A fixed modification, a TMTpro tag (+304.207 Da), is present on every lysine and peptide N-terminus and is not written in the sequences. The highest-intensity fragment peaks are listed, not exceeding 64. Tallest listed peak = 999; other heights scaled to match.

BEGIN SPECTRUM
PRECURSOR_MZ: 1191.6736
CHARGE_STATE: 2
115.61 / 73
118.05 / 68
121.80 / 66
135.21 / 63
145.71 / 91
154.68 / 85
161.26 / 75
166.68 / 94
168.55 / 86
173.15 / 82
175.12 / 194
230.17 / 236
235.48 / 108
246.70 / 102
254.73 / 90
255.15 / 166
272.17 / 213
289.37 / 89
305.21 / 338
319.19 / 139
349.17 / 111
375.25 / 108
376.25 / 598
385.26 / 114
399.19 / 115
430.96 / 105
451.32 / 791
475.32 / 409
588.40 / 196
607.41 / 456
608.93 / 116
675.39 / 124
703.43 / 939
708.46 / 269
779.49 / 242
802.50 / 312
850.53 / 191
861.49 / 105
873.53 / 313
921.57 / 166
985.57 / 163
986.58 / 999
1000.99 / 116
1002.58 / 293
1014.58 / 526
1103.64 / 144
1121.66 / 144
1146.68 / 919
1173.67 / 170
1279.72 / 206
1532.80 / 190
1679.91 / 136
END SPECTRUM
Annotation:
y1: 451.32
y3: 607.41
y4: 708.46
y5: 779.49
y6: 850.53
y7: 921.57
y11: 1279.72
y15: 1679.91
b1: 376.25
b2: 475.32
b3: 588.40
b4: 703.43
b5: 802.50
b6: 873.53
b7: 1002.58
b13: 1532.80
intact tag: 305.21
Assignment: AVLDVAETGTEAAAATGVK [confident]
PTMs: only the fixed ones
Error: +1.2 ppm
Intensity explained: 49%
Backbone bonds with an ion: 14 of 18
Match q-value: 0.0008
Order taken from the database: G9-A12, G17-V18

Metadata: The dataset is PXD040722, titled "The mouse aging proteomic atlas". Organism of origin: Mus musculus. The sample: strain: C57BL/6J; genotype: wild type; mixed in run: ages 6, 15, 24 and 30 months. The proteins underwent trypsin digestion. Data were collected on Orbitrap Fusion Lumos.